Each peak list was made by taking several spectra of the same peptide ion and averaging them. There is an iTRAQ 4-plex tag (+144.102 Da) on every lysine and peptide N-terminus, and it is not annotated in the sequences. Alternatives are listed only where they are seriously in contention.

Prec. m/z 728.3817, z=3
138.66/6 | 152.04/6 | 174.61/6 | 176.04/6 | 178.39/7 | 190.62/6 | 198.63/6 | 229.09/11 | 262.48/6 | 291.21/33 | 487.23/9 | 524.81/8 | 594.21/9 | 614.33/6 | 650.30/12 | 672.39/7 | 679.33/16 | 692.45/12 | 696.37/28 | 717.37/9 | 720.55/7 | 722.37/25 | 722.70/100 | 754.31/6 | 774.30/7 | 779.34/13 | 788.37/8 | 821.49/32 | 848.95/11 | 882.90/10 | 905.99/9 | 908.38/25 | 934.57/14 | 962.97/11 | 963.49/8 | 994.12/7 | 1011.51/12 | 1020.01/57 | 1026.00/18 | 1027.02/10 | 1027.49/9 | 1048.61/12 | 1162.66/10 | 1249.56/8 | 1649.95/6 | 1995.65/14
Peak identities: y1 +K = 291.21; y3 +KE = 692.45; y4 +E = 821.49; y5 +I = 934.57; y6 +N = 1048.61; y6++ = 524.81; y7 +N = 1162.66; y11++ = 848.95; y12++ +N = 905.99; y13++ +N = 962.97; b3 +NNN = 487.23; b4 +Y = 650.30; b5 +E = 779.34; b6 +E = 908.38; b9 +INN = 1249.56; p-H2O+++ = 722.37; p-NH3+++ = 722.70; internal NN = 229.09
Peptide candidates:
1) NNNYEEINNIEKEK (confidence 99%)
Mods: only the fixed ones
Theoretical neutral mass: 2182.1231 Da
Bond coverage: 12 of 13
Residues whose order the peaks leave open: K12-E13

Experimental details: Sample source (organism): Plasmodium falciparum. Peptides were fragmented with HCD.